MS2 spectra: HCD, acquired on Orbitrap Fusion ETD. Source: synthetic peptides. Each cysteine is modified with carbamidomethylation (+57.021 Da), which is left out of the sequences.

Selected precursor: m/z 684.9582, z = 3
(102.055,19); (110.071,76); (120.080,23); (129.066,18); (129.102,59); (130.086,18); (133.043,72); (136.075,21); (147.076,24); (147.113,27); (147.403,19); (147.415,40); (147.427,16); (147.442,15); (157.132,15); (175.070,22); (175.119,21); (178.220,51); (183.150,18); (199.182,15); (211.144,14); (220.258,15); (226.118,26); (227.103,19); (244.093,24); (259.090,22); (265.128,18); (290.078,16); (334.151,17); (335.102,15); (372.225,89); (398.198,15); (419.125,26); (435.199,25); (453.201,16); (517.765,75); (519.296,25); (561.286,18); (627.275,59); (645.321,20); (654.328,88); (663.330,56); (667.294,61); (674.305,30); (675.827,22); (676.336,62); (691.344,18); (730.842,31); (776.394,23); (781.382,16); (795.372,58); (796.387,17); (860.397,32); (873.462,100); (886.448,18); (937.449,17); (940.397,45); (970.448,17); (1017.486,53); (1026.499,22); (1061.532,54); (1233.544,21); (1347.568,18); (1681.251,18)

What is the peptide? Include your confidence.
1. SSCEELNSEMTEHFPQK (very high, 99%)

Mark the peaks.
imm. E 102.06
imm. H 110.07
imm. F 120.08
y1-H2O 129.10
y1-NH3 130.09
imm. C(cam) 133.04
a2 147.08
y1 147.11
b2 175.07
b3 335.10
y3 372.23
internal CEE 419.13
y7-NH3++ 435.20
y4 519.30
y11++ 674.31
y12++ 730.84
y13++ 795.37
y7 886.45
y8 1017.49
y10 1233.54
y11 1347.57

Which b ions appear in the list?
b2 and b3.

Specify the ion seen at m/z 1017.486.
m/z 1017.486 is labelled y8, which refers to the last 8 residues (MTEHFPQK), charge 1+.